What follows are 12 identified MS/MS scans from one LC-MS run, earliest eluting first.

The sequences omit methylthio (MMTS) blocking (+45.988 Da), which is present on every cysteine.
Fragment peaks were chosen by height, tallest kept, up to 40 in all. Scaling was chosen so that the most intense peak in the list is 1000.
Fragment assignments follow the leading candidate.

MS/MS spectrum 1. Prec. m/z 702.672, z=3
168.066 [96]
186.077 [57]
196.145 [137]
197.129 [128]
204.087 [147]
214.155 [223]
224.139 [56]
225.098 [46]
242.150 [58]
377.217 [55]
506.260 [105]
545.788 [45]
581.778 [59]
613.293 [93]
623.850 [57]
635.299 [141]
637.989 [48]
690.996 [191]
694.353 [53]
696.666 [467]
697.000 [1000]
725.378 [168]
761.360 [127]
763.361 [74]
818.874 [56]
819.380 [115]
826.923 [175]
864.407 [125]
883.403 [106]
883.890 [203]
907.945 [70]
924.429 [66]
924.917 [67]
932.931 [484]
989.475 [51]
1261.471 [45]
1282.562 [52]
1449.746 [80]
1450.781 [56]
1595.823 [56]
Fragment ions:
* 697.000 = prec-17^3+
* 932.931 = y15^2+
* 696.666 = prec-18^3+
* 214.155 = a2
* 635.299 = y5
* 761.360 = y12^2+
* 864.407 = y7
* 883.403 = y14^2+
* 506.260 = y4
* 613.293 = b10-17^2+
* 763.361 = y6
* 924.429 = y15-17^2+
* 242.150 = b2
* 818.874 = y13^2+
* 224.139 = b2-18
* 377.217 = y3
* 989.475 = y16^2+
ID: QIVEDRKEEDTQEETTR, probability 99%

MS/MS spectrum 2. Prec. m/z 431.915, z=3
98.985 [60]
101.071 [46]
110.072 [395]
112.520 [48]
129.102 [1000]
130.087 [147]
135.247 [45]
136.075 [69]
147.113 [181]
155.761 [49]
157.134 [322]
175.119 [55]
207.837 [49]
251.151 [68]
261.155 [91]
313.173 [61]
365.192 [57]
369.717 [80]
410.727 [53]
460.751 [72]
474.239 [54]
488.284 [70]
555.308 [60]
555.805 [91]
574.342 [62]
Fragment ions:
* 129.102 = y1-18
* 110.072 = immonium H
* 157.134 = a2
* 147.113 = y1
* 130.087 = y1-17
* 261.155 = y2
* 369.717 = y6^2+
* 460.751 = b8^2+
* 488.284 = y4
* 251.151 = LH internal
* 313.173 = y5^2+
* 555.308 = y9^2+
* 365.192 = LHN internal
* 101.071 = immonium Q
ID: ALKQDLHNINK, probability 99%

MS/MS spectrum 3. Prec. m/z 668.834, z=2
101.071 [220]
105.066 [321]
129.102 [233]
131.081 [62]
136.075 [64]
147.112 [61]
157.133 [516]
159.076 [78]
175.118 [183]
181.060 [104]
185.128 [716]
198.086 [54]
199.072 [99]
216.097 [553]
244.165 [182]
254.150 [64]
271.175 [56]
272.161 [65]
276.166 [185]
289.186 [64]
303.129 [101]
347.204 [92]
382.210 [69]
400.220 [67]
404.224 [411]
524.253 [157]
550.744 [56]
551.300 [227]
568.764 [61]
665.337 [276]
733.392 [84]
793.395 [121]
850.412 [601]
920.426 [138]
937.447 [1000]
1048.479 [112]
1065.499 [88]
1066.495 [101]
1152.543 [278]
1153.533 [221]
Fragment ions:
* 937.447 = y9
* 185.128 = b2
* 850.412 = y8
* 216.097 = SQ internal
* 157.133 = a2
* 404.224 = y4
* 1152.543 = y11
* 665.337 = y6
* 551.300 = y5
* 101.071 = immonium Q
* 276.166 = y2
* 175.118 = y1
* 244.165 = a3
* 524.253 = y10-18^2+
* 920.426 = y9-17
* 793.395 = y7
* 1048.479 = y10-17
* 303.129 = SQS internal
* 1066.495 = y10 13C
* 347.204 = y3
* 1065.499 = y10
* 159.076 = AS internal
* 382.210 = b4-18
* 400.220 = b4
* 272.161 = b3
* 254.150 = b3-18
* 131.081 = AS-28 internal
* 198.086 = SQ-18 internal
ID: LASQSGQNFGATR, probability 99%

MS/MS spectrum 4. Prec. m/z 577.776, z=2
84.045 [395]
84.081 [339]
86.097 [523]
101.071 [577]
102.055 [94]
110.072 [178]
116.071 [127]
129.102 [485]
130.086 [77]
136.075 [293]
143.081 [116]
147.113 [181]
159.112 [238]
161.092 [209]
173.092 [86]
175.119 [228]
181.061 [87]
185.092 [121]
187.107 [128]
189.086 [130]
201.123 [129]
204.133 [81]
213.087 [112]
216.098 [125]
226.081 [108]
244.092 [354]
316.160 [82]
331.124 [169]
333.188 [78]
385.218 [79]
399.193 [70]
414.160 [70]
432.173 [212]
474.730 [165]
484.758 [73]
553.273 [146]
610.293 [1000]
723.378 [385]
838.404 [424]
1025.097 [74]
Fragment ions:
* 610.293 = y6
* 101.071 = immonium Q
* 86.097 = immonium L/I
* 838.404 = y8
* 84.045 = immonium Q-17
* 723.378 = y7
* 244.092 = QD internal
* 136.075 = immonium Y
* 175.119 = y1
* 432.173 = b4
* 161.092 = a2
* 331.124 = SQD internal
* 474.730 = y9-18^2+
* 553.273 = y5
* 189.086 = b2
* 216.098 = SQ internal
* 316.160 = y3-17
* 333.188 = y3
* 414.160 = b4-18
ID: TSQDIGGYASR, probability 99%

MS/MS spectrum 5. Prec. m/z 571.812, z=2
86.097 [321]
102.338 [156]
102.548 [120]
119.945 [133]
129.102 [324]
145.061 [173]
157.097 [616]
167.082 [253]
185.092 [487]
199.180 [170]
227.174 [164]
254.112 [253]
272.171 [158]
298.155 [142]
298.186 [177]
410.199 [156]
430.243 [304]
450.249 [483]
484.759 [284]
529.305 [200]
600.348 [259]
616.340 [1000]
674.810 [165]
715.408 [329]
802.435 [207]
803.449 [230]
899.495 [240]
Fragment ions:
* 616.340 = y6
* 157.097 = b2
* 185.092 = SP internal
* 450.249 = y9^2+
* 715.408 = y7
* 129.102 = a2
* 430.243 = y4
* 484.759 = y10-18^2+
* 167.082 = SP-18 internal
* 899.495 = y9
* 802.435 = y8
* 529.305 = y5
* 145.061 = GS internal
* 272.171 = y2
* 410.199 = b5-18
ID: VGSPSVSVSAPR, probability 99%

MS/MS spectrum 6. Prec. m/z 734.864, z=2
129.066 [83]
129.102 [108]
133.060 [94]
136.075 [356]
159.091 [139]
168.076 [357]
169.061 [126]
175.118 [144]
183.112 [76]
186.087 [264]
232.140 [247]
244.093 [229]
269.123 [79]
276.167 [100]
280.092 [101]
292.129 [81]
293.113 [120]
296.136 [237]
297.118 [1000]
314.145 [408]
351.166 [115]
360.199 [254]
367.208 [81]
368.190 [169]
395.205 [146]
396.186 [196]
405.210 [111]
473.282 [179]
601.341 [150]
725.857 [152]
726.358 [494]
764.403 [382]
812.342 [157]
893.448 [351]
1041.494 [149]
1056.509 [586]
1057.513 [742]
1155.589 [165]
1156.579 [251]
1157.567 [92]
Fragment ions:
* 297.118 = b3-17
* 1057.513 = y8 13C
* 1056.509 = y8
* 314.145 = b3
* 764.403 = y6
* 168.076 = b2-18
* 136.075 = immonium Y
* 893.448 = y7
* 186.087 = b2
* 360.199 = y3
* 232.140 = y2
* 296.136 = b3-18
* 396.186 = b4-17
* 473.282 = y4
* 725.857 = prec-18^2+
* 601.341 = y5
* 395.205 = b4-18
* 175.118 = y1
* 169.061 = b2-17
* 293.113 = YE internal
* 405.210 = YQI internal
* 292.129 = YQ internal
ID: QGQVYEYQIQGR, probability 99%

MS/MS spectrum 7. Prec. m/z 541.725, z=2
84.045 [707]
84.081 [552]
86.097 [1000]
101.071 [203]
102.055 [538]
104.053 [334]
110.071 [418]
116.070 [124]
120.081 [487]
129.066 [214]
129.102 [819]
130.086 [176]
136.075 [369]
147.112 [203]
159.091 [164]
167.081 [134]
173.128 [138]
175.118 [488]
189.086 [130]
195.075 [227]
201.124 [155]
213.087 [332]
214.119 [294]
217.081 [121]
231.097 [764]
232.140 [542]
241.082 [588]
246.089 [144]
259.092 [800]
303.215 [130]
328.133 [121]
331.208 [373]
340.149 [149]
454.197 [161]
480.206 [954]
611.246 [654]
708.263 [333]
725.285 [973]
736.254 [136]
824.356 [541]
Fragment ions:
* 725.285 = y6
* 480.206 = y4
* 259.092 = b2
* 231.097 = a2
* 84.045 = immonium E-18
* 611.246 = y5
* 241.082 = b2-18
* 232.140 = y2
* 824.356 = y7
* 102.055 = a1
* 175.118 = y1
* 331.208 = y3
* 104.053 = immonium M
* 708.263 = y6-17
* 214.119 = VN internal
* 454.197 = b4-18
* 340.149 = b3-18
* 246.089 = NM internal
ID: EEVNMCVGR, probability 99%

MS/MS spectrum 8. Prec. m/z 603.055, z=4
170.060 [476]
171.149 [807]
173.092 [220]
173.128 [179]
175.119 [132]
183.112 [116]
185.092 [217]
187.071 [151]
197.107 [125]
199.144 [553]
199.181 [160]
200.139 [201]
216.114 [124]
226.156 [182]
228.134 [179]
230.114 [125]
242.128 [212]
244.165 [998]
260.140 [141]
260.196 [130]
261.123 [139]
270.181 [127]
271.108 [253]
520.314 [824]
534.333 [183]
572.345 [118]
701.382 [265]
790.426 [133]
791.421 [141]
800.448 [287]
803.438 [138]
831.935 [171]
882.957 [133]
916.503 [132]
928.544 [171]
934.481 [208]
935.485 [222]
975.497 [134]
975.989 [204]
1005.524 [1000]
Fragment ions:
* 244.165 = y2
* 800.448 = y7
* 701.382 = y6
* 226.156 = y2-18
* 928.544 = y8
* 831.935 = y15^2+
* 260.140 = a2
* 975.497 = y18^2+
* 230.114 = TAG internal
* 572.345 = y5
ID: WTTAGETAGDKDTFKVENLTPK, probability 90%

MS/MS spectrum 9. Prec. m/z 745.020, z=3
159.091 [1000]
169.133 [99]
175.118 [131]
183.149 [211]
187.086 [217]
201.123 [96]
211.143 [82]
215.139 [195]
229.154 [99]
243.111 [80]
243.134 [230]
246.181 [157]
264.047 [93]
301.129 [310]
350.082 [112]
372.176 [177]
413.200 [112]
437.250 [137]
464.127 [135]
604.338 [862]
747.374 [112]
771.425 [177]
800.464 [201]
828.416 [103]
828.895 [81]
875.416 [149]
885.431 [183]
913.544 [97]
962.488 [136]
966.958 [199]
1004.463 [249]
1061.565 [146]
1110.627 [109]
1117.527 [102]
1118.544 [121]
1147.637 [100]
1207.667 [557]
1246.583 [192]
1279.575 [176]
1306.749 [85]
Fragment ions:
* 159.091 = immonium W
* 604.338 = y11^2+
* 1207.667 = y11
* 301.129 = b3
* 966.958 = y17^2+
* 885.431 = y16^2+
* 771.425 = y7
* 246.181 = y2
* 437.250 = PPNK internal
* 464.127 = NCAE internal
* 350.082 = CAE internal
* 828.416 = y15^2+
* 229.154 = y2-17
* 264.047 = NC internal
ID: GGWYNCAEVPPNKPAEVEVK, probability 90%

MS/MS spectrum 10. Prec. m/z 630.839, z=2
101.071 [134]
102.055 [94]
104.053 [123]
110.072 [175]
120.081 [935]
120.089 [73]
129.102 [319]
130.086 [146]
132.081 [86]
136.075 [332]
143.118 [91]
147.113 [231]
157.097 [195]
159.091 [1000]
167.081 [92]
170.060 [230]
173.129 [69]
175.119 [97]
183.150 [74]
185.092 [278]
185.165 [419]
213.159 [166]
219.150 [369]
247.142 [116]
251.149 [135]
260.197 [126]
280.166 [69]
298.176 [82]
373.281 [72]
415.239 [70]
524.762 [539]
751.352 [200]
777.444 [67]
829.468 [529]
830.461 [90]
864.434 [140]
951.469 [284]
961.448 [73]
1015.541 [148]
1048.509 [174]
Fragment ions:
* 524.762 = y9^2+
* 185.165 = a2
* 129.102 = y1-18
* 951.469 = y8
* 147.113 = y1
* 751.352 = y6
* 1048.509 = y9
* 213.159 = b2
* 130.086 = y1-17
* 864.434 = y7
* 260.197 = y2
* 102.055 = immonium E
* 298.176 = LPS internal
* 280.166 = LPS-18 internal
ID: VLPSICNEVLK, probability 99%

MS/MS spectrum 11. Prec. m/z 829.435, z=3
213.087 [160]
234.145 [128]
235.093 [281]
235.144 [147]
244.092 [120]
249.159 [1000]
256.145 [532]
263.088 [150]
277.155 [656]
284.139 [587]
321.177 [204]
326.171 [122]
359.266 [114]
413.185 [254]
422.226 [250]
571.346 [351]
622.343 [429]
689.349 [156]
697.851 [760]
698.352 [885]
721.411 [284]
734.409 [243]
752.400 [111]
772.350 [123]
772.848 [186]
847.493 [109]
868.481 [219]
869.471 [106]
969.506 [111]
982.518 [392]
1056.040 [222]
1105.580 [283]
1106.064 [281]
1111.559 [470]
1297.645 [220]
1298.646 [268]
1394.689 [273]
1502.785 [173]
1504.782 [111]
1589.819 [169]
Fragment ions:
* 249.159 = a2
* 277.155 = b2
* 571.346 = y5
* 1105.580 = y19^2+
* 734.409 = y6
* 1056.040 = y18^2+
* 1502.785 = y12
* 1589.819 = y13
* 326.171 = PDL internal
* 359.266 = y3
* 847.493 = y7
ID: IYVSSSLFSPWDKEIYPDLVK, probability 90%
Probably mixed in: ICPWENFVSLTSSK [z=2] - y2 234.145, b2 263.088, y3 321.177, y4 422.226, y6 622.343, y7 721.411, y8 868.481, y9 982.518, y10 1111.559, y11 1297.645, y12 1394.689

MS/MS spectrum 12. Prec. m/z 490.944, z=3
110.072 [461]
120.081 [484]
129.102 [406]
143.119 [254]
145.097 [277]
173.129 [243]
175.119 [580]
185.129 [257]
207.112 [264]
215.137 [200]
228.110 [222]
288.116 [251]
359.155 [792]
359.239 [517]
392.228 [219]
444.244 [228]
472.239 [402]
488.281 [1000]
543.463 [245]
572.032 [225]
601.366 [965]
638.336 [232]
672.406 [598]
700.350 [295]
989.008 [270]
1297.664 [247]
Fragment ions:
* 488.281 = y4
* 601.366 = y5
* 359.155 = b4
* 672.406 = y6
* 175.119 = y1
* 359.239 = y3
* 472.239 = b5
* 700.350 = b7
* 145.097 = a2
* 185.129 = AI internal
* 288.116 = b3
* 444.244 = a5
ID: TADAIIDVALEAIR, probability 99%

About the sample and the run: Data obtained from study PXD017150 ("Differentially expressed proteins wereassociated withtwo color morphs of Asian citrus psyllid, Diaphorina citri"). The sample was taken from Diaphorina citri. The protease here was trypsin. Instrument: Q Exactive.